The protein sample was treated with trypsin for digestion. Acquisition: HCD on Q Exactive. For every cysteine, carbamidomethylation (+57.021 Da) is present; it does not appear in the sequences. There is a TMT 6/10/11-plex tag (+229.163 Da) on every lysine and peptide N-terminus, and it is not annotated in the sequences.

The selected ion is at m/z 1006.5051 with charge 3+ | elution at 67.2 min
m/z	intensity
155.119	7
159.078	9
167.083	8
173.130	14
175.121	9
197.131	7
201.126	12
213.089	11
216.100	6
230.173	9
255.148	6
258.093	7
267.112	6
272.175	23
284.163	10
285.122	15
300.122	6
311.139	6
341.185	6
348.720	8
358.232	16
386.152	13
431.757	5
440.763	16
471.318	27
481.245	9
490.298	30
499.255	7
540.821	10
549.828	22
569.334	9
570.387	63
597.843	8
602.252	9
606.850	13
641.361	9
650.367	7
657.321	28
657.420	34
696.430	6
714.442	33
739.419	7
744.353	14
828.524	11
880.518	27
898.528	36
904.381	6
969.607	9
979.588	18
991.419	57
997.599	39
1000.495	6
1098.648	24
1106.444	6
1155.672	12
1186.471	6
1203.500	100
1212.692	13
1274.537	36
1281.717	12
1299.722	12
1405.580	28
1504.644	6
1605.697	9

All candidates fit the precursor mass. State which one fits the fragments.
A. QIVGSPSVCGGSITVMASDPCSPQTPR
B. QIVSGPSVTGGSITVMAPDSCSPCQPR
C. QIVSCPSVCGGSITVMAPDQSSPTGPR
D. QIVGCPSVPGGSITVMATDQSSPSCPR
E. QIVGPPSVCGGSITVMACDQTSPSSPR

Result: B, QIVSGPSVTGGSITVMAPDSCSPCQPR. Counting the matched b and y ions gives 8 for A, 24 for B, 6 for C, 5 for D and 5 for E.

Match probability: 99%
Marked peaks: 159.078 TG internal, 173.130 VT-CO internal, 175.121 y1, 201.126 VT internal, 213.089 PD internal, 216.100 TGG internal, 230.173 tag ion, 255.148 y2-NH3, 258.093 PC internal, 272.175 y2, 284.163 PSV internal, 300.122 PDS internal, 341.185 VSGP internal, 358.232 b1, 386.152 PCQ internal, 471.318 b2, 499.255 PSVTGG internal, 570.387 b3, 602.252 y10^2, 657.321 y5, 657.420 b4, 696.430 b5-H2O, 714.442 b5, 744.353 y6, 880.518 b7-H2O, 898.528 b7, 904.381 y7, 969.607 a8, 979.588 b8-H2O, 991.419 y8, 997.599 b8, 1000.495 p-H2O^3, 1098.648 b9, 1106.444 y9, 1155.672 b10, 1186.471 y10-NH3, 1203.500 y10, 1212.692 b11, 1274.537 y11, 1281.717 b12-H2O, 1299.722 b12, 1405.580 y12, 1504.644 y13, 1605.697 y14